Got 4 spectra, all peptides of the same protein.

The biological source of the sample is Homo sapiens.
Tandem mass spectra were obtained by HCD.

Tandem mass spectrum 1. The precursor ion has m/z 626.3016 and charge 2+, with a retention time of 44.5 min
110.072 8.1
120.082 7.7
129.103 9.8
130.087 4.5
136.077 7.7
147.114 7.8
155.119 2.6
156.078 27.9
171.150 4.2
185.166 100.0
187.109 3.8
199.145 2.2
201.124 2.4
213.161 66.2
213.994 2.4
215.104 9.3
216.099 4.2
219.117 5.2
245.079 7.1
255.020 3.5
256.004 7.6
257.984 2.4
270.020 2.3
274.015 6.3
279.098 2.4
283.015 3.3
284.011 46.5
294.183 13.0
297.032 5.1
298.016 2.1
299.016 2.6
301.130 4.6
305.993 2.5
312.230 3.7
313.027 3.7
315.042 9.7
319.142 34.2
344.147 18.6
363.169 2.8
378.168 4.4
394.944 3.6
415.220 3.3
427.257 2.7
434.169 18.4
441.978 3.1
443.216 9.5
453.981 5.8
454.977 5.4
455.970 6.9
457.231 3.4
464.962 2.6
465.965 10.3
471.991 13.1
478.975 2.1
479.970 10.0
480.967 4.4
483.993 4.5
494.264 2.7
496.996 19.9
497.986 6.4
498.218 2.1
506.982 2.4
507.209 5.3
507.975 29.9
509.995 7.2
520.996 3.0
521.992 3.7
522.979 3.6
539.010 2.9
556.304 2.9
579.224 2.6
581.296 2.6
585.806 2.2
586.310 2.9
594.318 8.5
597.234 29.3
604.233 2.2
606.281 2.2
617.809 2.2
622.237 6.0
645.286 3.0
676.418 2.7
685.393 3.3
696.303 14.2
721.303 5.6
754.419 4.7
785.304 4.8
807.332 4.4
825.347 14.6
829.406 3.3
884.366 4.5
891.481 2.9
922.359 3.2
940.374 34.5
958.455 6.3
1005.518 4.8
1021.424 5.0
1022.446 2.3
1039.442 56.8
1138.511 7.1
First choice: IVVDEVYDYH [very high]
Fragment assignments: {"110.072": "H immonium", "136.077": "Y immonium", "156.078": "y1", "171.150": "internal-VV-28", "185.166": "a2", "187.109": "internal-VD-28", "199.145": "internal-VV", "213.161": "b2", "215.104": "internal-VD", "245.079": "internal-DE", "279.098": "internal-YD", "301.130": "y2-18", "312.230": "b3", "319.142": "y2", "344.147": "internal-VDE", "378.168": "internal-VYD", "427.257": "b4", "434.169": "y3", "443.216": "internal-VVDE", "507.209": "internal-DEVY", "556.304": "b5", "579.224": "y4-18", "597.234": "y4", "696.303": "y5", "807.332": "y6-18", "825.347": "y6", "922.359": "y7-18", "940.374": "y7", "1021.424": "y8-18", "1039.442": "y8", "1138.511": "y9"}

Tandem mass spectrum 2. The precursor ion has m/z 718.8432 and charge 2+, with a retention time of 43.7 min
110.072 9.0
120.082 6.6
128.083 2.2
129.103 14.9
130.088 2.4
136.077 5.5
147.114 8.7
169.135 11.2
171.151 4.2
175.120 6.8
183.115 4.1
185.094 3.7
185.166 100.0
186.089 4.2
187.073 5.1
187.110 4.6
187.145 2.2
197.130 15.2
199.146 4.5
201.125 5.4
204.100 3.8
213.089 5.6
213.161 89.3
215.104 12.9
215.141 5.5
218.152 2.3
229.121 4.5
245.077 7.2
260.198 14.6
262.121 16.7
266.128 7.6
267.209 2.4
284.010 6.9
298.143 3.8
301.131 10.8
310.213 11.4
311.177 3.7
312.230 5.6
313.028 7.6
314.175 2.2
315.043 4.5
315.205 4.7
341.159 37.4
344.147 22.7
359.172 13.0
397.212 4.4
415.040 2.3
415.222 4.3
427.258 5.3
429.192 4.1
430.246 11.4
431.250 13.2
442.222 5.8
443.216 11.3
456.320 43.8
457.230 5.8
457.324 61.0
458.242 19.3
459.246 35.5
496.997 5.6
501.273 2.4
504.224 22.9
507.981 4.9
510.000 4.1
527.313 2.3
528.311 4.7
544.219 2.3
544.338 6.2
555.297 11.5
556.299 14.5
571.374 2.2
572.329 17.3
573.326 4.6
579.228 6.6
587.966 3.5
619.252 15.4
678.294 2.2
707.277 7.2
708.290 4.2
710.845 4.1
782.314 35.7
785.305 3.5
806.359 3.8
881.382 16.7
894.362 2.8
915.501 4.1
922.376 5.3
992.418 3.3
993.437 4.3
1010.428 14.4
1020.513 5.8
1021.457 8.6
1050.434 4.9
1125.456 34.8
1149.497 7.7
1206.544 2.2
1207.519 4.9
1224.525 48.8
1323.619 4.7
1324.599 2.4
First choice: IVVDEVYDYHQG [very high]
Fragment assignments: {"110.072": "H immonium", "136.077": "Y immonium", "171.151": "internal-VV-28", "185.166": "a2", "186.089": "y2-18", "187.073": "y2-17", "187.110": "internal-VD-28", "199.146": "internal-VV", "201.125": "internal-EV-28", "204.100": "y2", "213.161": "b2", "215.104": "internal-VD", "229.121": "internal-EV", "245.077": "internal-DE", "266.128": "internal-HQ", "301.131": "internal-YH", "312.230": "b3", "314.175": "internal-VVD", "341.159": "y3", "344.147": "internal-VDE", "427.258": "b4", "429.192": "internal-YHQ", "443.216": "internal-VVDE", "504.224": "y4", "544.219": "internal-DYHQ", "556.299": "b5", "619.252": "y5", "782.314": "y6", "881.382": "y7", "992.418": "y8-18", "1010.428": "y8", "1125.456": "y9", "1224.525": "y10"}

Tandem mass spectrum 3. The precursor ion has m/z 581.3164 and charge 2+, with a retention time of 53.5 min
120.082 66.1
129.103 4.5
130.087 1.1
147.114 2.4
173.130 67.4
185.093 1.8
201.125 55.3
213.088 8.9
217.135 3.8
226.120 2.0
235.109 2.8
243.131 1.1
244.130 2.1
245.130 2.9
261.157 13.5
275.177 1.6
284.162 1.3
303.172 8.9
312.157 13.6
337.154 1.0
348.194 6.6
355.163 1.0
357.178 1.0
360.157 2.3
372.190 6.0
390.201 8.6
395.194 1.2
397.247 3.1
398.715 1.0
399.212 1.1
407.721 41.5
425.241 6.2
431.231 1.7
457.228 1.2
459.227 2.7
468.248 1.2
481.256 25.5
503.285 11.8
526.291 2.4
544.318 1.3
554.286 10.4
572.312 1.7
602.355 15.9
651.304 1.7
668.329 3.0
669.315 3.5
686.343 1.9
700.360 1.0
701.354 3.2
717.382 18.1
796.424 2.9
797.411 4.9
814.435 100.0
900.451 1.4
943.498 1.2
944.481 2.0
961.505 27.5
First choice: SLFPDVLENK [very high]
Fragment assignments: {"120.082": "F immonium", "129.103": "y1-18", "130.087": "y1-17", "147.114": "y1", "173.130": "a2", "185.093": "internal-PD-28", "201.125": "b2", "213.088": "internal-PD", "217.135": "internal-FP-28", "244.130": "y2-17", "245.130": "internal-FP", "261.157": "y2", "312.157": "internal-PDV", "348.194": "b3", "357.178": "internal-LEN", "360.157": "internal-FPD", "372.190": "y3-18", "390.201": "y3", "398.715": "y7-18^2", "399.212": "y7-17^2", "407.721": "y7^2", "425.241": "internal-PDVL", "457.228": "internal-DVLE", "459.227": "internal-FPDV", "481.256": "y8^2", "503.285": "y4", "554.286": "internal-PDVLE", "572.312": "prec-18^2", "602.355": "y5", "668.329": "internal-PDVLEN", "700.360": "y6-17", "717.382": "y6", "796.424": "y7-18", "797.411": "y7-17", "814.435": "y7", "943.498": "y8-18", "944.481": "y8-17", "961.505": "y8"}

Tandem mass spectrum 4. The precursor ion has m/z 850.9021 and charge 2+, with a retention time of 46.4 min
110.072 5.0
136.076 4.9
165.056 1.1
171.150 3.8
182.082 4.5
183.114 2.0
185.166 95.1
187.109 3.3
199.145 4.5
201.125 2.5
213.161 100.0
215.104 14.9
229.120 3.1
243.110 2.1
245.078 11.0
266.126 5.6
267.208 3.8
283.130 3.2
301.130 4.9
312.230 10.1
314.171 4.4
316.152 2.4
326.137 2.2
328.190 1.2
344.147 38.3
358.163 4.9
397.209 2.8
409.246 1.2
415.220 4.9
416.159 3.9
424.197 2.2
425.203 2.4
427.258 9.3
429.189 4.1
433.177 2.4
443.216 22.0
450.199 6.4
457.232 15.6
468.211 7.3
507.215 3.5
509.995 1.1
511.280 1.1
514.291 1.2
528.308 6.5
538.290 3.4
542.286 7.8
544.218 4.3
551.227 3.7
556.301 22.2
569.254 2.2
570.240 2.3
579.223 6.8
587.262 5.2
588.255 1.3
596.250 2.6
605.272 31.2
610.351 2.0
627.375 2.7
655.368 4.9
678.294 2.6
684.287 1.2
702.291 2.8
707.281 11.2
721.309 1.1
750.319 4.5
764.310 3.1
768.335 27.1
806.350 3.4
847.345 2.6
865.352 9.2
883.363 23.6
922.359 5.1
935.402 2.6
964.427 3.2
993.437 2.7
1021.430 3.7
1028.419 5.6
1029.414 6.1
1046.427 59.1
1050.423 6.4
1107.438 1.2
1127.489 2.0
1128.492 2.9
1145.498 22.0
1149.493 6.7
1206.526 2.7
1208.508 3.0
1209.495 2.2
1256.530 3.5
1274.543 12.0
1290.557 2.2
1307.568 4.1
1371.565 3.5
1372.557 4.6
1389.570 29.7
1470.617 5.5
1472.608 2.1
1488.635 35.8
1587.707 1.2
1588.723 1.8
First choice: IVVDEVYDYHQGTY [very high]
Fragment assignments: {"110.072": "H immonium", "136.076": "Y immonium", "171.150": "internal-VV-28", "182.082": "y1", "185.166": "a2", "187.109": "internal-VD-28", "199.145": "internal-VV", "201.125": "internal-EV-28", "213.161": "b2", "215.104": "internal-VD", "229.120": "internal-EV", "245.078": "internal-DE", "266.126": "internal-HQ", "283.130": "y2", "301.130": "internal-YH", "312.230": "b3", "314.171": "internal-VVD", "326.137": "internal-VDE-18", "344.147": "internal-VDE", "409.246": "b4-18", "416.159": "internal-DYH", "424.197": "internal-HQGT", "427.258": "b4", "429.189": "internal-YHQ", "433.177": "y7-18^2", "443.216": "internal-VVDE", "450.199": "y4-18", "468.211": "y4", "507.215": "internal-DEVY", "528.308": "a5", "538.290": "b5-18", "544.218": "internal-DYHQ", "556.301": "b5", "579.223": "internal-YDYH", "587.262": "y5-18", "605.272": "y5", "627.375": "a6", "655.368": "b6", "750.319": "y6-18", "768.335": "y6", "865.352": "y7-18", "883.363": "y7", "1028.419": "y8-18", "1029.414": "y8-18 13C", "1046.427": "y8", "1127.489": "y9-18", "1145.498": "y9", "1256.530": "y10-18", "1274.543": "y10", "1371.565": "y11-18", "1372.557": "y11-18 13C", "1389.570": "y11", "1470.617": "y12-18", "1488.635": "y12", "1587.707": "y13", "1588.723": "y13 13C"}

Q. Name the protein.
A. Interleukin-18 receptor accessory protein (IL18RAP, O95256).

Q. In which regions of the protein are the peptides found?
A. IVVDEVYDYH (206-215), IVVDEVYDYHQG (206-217), IVVDEVYDYHQGTY (206-219), SLFPDVLENK (436-445).

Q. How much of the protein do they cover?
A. Coverage: 24 of 599 residues, 4%.